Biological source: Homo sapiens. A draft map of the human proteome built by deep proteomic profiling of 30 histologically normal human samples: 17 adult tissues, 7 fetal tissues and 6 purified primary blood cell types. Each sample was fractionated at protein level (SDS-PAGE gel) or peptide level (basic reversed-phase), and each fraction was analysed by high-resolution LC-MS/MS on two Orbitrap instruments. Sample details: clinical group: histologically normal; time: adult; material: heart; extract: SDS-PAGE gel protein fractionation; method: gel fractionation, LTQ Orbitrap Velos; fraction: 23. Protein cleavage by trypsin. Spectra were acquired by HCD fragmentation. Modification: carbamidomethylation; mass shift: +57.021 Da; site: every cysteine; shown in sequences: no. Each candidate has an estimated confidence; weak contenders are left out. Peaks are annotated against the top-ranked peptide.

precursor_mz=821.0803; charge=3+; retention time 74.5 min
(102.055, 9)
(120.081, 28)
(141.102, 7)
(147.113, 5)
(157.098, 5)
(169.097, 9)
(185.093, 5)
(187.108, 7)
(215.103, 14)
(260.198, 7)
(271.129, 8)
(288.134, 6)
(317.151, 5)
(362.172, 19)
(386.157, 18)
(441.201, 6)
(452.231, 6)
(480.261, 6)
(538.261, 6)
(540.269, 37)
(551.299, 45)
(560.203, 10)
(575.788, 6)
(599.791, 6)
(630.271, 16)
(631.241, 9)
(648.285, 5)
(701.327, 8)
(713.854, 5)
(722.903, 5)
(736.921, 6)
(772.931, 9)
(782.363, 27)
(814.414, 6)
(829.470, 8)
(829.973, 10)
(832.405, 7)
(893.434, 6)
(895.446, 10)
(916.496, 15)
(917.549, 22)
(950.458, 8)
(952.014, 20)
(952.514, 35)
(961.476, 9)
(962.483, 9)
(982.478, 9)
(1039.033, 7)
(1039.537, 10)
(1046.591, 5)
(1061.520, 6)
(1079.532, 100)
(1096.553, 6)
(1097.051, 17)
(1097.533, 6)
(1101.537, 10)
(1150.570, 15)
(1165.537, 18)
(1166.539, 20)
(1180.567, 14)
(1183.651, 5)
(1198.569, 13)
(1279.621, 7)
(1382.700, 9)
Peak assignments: {"782.363": "y7+", "895.446": "y8+ +L", "982.478": "y9+ +S", "1079.532": "y10+ +P", "540.269": "y10++", "1150.570": "y11+ +A", "575.788": "y11++", "893.434": "b8+", "950.458": "b9+ +G", "1097.533": "b10+ +F", "1198.569": "b11+ +T", "1382.700": "b13+ +LA", "1061.520": "y10-H2O+", "1180.567": "b11-H2O+", "480.261": "internal PPWV", "551.299": "internal PWVPA", "120.081": "Imm-F"}
Assignment: [+43.0058]-APPWVPAMGFTLAPSLGCFVGSR [probable, 90%]
Molecular formula: C113H169N29O29S2 | Precursor error: +4.4 ppm | Intensity explained: 42% | Backbone bonds with an ion: 9 of 22 | Observed mass: 2460.219 Da